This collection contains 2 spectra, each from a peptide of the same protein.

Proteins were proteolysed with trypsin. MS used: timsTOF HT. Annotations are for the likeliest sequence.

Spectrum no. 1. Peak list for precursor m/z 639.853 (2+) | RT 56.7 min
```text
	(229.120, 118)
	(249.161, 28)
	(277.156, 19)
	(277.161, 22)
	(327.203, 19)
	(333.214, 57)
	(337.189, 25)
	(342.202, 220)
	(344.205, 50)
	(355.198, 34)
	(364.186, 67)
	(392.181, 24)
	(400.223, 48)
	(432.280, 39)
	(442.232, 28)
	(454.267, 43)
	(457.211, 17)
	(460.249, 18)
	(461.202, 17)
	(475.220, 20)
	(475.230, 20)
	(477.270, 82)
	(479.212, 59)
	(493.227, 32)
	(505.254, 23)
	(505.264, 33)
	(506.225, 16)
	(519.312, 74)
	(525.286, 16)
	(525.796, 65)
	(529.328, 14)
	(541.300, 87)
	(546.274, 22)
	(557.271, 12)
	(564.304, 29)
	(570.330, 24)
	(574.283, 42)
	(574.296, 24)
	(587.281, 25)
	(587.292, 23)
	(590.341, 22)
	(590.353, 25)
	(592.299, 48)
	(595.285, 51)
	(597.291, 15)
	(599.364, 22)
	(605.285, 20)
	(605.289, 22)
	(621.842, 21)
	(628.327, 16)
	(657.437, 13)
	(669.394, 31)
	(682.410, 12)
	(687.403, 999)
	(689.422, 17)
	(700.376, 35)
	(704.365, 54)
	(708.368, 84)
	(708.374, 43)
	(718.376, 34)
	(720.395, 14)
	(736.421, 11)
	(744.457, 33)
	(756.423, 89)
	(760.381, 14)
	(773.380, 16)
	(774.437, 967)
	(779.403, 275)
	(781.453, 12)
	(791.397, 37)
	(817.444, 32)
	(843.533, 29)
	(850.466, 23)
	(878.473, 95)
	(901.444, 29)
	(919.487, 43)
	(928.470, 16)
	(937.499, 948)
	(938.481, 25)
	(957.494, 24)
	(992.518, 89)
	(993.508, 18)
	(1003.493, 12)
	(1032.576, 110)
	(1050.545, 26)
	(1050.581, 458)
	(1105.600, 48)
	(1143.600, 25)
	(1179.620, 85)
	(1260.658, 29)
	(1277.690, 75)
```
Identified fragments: b2 (229.120) | internal IY-CO (249.161) | internal IY (277.156) | y3 (333.214) | b3 (342.202) | y7^2 (344.205) | internal PASV (355.198) | internal IYS (364.186) | y4 (432.280) | internal PASVV (454.267) | y9-H2O^2 (460.249) | a4 (477.270) | internal EIYS (493.227) | b4 (505.264) | y5 (519.312) | y10^2 (525.796) | internal PASVVS (541.300) | a5 (564.304) | b5-H2O (574.283) | y6 (590.353) | b5 (592.299) | y7-H2O (669.394) | y7 (687.403) | y8-H2O (756.423) | b7 (760.381) | y8 (774.437) | y9-H2O (919.487) | b9-H2O (928.470) | y9 (937.499) | y10-H2O (1032.576) | y10 (1050.581) | y11 (1179.620)
Potential peptides:
- VEIYSPASVVSK | 0.99

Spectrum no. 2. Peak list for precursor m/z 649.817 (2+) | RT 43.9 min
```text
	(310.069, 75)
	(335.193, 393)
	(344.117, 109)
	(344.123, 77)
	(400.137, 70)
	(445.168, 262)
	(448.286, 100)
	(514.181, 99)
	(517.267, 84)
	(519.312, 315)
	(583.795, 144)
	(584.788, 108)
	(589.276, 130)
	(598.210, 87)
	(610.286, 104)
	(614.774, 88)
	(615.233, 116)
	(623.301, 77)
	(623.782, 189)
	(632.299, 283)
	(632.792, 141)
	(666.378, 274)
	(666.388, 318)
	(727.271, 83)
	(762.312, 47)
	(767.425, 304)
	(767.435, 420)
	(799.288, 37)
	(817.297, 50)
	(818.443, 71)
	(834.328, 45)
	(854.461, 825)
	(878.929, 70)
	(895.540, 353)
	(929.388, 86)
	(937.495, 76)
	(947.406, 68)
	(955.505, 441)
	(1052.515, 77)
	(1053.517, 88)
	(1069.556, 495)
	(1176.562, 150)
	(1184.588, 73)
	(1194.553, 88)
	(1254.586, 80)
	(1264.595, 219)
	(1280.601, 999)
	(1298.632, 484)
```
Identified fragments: y3 (335.193) | b3 (344.123) | b4 (445.168) | b5-H2O (514.181) | y5 (519.312) | y11-H2O^2 (583.795) | b6-H2O (615.233) | y6 (666.378) | b7-H2O (762.312) | y7 (767.425) | b8-NH3 (834.328) | y8 (854.461) | y9-H2O (937.495) | b9-NH3 (947.406) | y9 (955.505) | y10-NH3 (1052.515) | y10-NH3 iso1 (1053.517) | y10 (1069.556) | y11 (1184.588)
Potential peptides:
- NDNTSTFAITSK | 0.99

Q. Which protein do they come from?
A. Tail fiber protein (A0A6M4BD05, Pseudomonas phage).

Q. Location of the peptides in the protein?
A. VEIYSPASVVSK (34-45), NDNTSTFAITSK (97-108).

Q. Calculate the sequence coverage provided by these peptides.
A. 24 of 197 residues (12%).